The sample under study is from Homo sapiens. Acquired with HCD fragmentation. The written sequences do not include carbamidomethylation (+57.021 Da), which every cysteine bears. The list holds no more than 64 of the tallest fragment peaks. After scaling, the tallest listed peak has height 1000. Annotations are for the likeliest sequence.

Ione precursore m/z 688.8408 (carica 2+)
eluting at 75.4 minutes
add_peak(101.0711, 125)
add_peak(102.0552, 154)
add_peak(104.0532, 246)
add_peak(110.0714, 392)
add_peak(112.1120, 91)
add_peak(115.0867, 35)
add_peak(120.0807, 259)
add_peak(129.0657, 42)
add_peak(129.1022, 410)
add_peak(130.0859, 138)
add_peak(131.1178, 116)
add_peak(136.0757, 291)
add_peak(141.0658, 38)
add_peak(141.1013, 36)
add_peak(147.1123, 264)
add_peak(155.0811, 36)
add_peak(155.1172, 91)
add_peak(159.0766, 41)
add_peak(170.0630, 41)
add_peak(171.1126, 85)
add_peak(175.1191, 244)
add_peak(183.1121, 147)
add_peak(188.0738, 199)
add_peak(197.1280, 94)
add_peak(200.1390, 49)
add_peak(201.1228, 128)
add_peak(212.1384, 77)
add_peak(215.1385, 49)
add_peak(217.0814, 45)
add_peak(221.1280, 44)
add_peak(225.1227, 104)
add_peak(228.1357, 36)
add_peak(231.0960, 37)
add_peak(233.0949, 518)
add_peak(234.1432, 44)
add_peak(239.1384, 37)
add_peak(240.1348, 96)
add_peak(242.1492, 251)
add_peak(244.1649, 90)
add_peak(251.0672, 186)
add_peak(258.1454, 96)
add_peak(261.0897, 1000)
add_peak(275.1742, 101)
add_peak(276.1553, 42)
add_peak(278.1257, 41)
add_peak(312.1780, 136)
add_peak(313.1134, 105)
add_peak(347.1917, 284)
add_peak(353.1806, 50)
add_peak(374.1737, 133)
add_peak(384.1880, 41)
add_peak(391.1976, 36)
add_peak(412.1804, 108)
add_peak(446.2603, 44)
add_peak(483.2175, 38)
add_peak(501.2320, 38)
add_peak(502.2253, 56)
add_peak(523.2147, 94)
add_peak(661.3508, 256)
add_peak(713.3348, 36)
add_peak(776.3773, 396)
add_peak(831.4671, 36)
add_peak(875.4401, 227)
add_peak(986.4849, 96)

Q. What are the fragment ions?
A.
- 147.1123: y1 +K
- 276.1553: y2 +E
- 347.1917: y3 +A
- 446.2603: y4 +V
- 661.3508: y7 +GGT
- 776.3773: y8 +N(+0.98)
- 875.4401: y9 +V
- 261.0897: b2 +ME
- 374.1737: b3 +I
- 129.1022: y1-18
- 130.0859: y1-17
- 258.1454: y2-18
- 986.4849: y10-17
- 233.0949: a2
- 141.0658: int(GT-18)
- 159.0766: int(GT)
- 171.1126: int(VA)
- 183.1121: int(TV-18)
- 200.1390: int(QV-28)
- 201.1228: int(TV)
- 228.1357: int(QV)
- 242.1492: int(IQ)
- 101.0711: immonium Q
- 102.0552: immonium E
- 104.0532: immonium M

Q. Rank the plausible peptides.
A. MEIQVN(+0.98)GGTVAEK
Estimated probability: 99%

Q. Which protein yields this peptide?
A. Large ribosomal subunit protein uL3 (RPL3, P39023), residues 181 to 193.

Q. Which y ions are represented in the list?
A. y1, y2, y3, y4, y7, y8 and y9.

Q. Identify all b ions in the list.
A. b2 and b3.